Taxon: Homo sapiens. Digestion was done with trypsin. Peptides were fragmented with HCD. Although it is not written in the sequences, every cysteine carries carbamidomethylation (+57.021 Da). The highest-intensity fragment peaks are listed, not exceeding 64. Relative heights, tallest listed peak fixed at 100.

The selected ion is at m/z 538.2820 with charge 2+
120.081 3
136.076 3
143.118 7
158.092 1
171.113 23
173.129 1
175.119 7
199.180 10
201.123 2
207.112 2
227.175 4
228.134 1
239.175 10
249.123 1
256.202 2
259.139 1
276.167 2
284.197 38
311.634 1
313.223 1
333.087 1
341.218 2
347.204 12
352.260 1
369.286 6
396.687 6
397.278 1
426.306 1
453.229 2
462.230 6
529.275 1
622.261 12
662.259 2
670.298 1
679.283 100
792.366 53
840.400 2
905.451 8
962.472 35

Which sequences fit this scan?
IGLLGCN(deam)ATR (99%)

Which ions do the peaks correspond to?
679.283: y6, 792.366: y7, 284.197: b3, 962.472: y9, 171.113: b2, 622.261: y5, 347.204: y3, 199.180: LL-28 internal, 905.451: y8, 143.118: a2, 175.119: y1, 396.687: y7^2+, 462.230: y4, 369.286: a4, 227.175: LL internal, 341.218: GLLG internal, 276.167: y2, 256.202: a3, 662.259: y6-17, 453.229: y8^2+, 397.278: b4, 311.634: y5^2+, 333.087: GCN(deam) internal, 529.275: p-18^2+, 259.139: y2-17, 158.092: y1-17